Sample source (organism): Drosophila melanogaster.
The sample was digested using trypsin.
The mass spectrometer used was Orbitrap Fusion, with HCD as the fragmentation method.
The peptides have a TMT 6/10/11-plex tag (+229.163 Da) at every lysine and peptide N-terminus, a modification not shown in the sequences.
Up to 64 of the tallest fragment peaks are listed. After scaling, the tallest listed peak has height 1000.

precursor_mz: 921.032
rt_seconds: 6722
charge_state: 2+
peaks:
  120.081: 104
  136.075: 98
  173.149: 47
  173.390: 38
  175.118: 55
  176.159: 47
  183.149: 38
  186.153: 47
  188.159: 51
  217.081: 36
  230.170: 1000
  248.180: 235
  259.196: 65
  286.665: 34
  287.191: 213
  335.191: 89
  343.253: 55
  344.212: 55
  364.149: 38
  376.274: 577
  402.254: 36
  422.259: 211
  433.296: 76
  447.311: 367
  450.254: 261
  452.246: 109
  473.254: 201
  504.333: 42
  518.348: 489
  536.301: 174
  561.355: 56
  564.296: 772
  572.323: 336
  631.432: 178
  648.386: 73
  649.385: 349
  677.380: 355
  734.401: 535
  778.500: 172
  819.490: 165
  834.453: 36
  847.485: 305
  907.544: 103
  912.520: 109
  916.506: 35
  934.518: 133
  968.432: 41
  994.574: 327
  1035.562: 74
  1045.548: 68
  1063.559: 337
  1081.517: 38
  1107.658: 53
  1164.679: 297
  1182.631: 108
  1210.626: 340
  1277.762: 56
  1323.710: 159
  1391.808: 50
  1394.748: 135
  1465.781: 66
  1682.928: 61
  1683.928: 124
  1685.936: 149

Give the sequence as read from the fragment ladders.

The precursor is at m/z 921.032, its charge is 2+, and its neutral mass is 1840.049 Da.

With water plus a proton (19.018) as the starting point, the y ladder from the C-terminus reads:
y1 376.274: +357.256 = K(+229.16)
y2 447.311: +71.037 = A
y3 518.348: +71.037 = A
y4 631.432: +113.084 = L/I
y5 778.500: +147.068 = F
y6 907.544: +129.044 = E
y7 994.574: +87.030 = S
y8 1107.658: +113.084 = L/I
y9 1164.679: +57.021 = G
y10 1277.762: +113.083 = L/I
y11 1391.808: +114.046 = N
MH+ - last y ion: 449.25 = a gap, perhaps G + Y, after taking off the terminal +229.16

b ions, from the N-terminus, starting at a proton (1.007):
b1 287.191: +286.184 = G with the terminal +229.16
b2 450.254: +163.063 = Y
b3 564.296: +114.042 = N
b4 677.380: +113.084 = L/I
b5 734.401: +57.021 = G
b6 847.485: +113.084 = L/I
b7 934.518: +87.033 = S
b8 1063.559: +129.041 = E
b9 1210.626: +147.067 = F
b10 1323.710: +113.084 = L/I
b11 1394.748: +71.038 = A
b12 1465.781: +71.033 = A
Gap between the last b ion and the whole peptide (MH+, less water): 357.27 = K(+229.16)

GYNIGISEFIAAK, calculated mass 1840.050 Da, is the peptide that was matched. The steps do not tell L from I, so the letters chosen there are not shown by the ladders.

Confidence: 0.99
Fragment assignments: imm. F at 120.081; imm. Y at 136.075; internal-SE at 217.081; cleaved tag at 230.170; a1+ at 259.196; b1+ at 287.191; internal-SEF at 364.149; y1+ at 376.274; a2+ at 422.259; y2+ at 447.311; b2+ at 450.254; y3+ at 518.348; a3+ at 536.301; b3+ at 564.296; y4+ at 631.432; a4+ at 649.385; b4+ at 677.380; b5+ at 734.401; y5+ at 778.500; a6+ at 819.490; b6+ at 847.485; y6+ at 907.544; parent-NH3++ at 912.520; b7-H2O+ at 916.506; b7+ at 934.518; y7+ at 994.574; a8+ at 1035.562; b8-H2O+ at 1045.548; b8+ at 1063.559; y8+ at 1107.658; y9+ at 1164.679; a9+ at 1182.631; b9+ at 1210.626; y10+ at 1277.762; b10+ at 1323.710; y11+ at 1391.808; b11+ at 1394.748; b12+ at 1465.781